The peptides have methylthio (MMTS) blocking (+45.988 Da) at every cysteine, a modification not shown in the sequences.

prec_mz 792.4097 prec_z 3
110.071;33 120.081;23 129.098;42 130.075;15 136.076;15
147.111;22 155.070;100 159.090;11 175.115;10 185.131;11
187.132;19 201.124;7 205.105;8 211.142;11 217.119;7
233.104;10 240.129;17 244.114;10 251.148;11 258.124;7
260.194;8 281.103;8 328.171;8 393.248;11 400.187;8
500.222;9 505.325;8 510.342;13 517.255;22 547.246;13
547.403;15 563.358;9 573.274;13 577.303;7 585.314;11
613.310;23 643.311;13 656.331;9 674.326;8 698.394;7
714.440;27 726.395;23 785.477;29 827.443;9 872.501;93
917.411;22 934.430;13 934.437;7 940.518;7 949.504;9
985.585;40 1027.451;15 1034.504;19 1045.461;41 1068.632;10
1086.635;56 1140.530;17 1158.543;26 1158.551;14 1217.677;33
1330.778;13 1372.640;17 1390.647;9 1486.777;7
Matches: {"[-17.0265]-QKTTMTNEQLMTISAGFHLLK": 0.99}
Elemental formula: C104H171N27O32S2; Precursor mass error: +2.0 ppm; Matched intensity: 49%; Protein: Serum albumin 2 (EOD39_11471, A0A662YVA5); Protein positions: 599-619; Measured neutral mass: 2374.207 Da; Residues the ladder does not order: Q1-M5, N7-E8, G16-F17, H18-L19
What each peak is:
110.071;33[Imm-H] 120.081;23[Imm-F] 129.098;42[unassigned] 130.075;15[unassigned] 136.076;15[unassigned]
147.111;22[y(1)] 155.070;100[unassigned] 159.090;11[unassigned] 175.115;10[unassigned] 185.131;11[unassigned]
187.132;19[unassigned] 201.124;7[int IS] 205.105;8[unassigned] 211.142;11[unassigned] 217.119;7[unassigned]
233.104;10[unassigned] 240.129;17[unassigned] 244.114;10[unassigned] 251.148;11[unassigned] 258.124;7[unassigned]
260.194;8[y(2)] 281.103;8[unassigned] 328.171;8[unassigned] 393.248;11[unassigned] 400.187;8[unassigned]
500.222;9[unassigned] 505.325;8[unassigned] 510.342;13[y(4)] 517.255;22[unassigned] 547.246;13[unassigned]
547.403;15[unassigned] 563.358;9[unassigned] 573.274;13[b(5)] 577.303;7[unassigned] 585.314;11[unassigned]
613.310;23[unassigned] 643.311;13[unassigned] 656.331;9[unassigned] 674.326;8[b(6)] 698.394;7[unassigned]
714.440;27[y(6)] 726.395;23[unassigned] 785.477;29[y(7)] 827.443;9[unassigned] 872.501;93[y(8)]
917.411;22[b(8)] 934.430;13[unassigned] 934.437;7[unassigned] 940.518;7[unassigned] 949.504;9[unassigned]
985.585;40[y(9)] 1027.451;15[b(9)-18] 1034.504;19[unassigned] 1045.461;41[b(9)] 1068.632;10[y(10)-18]
1086.635;56[y(10)] 1140.530;17[b(10)-18] 1158.543;26[b(10)] 1158.551;14[unassigned] 1217.677;33[y(11)]
1330.778;13[y(12)] 1372.640;17[b(12)-18] 1390.647;9[b(12)] 1486.777;7[unassigned]

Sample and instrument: Sample source (organism): Acipenser baerii. Recorded for this sample: material: seminal plasma; treatment: LH-RH injection. Proteins were proteolysed with trypsin. These spectra were measured on Orbitrap Exploris 480.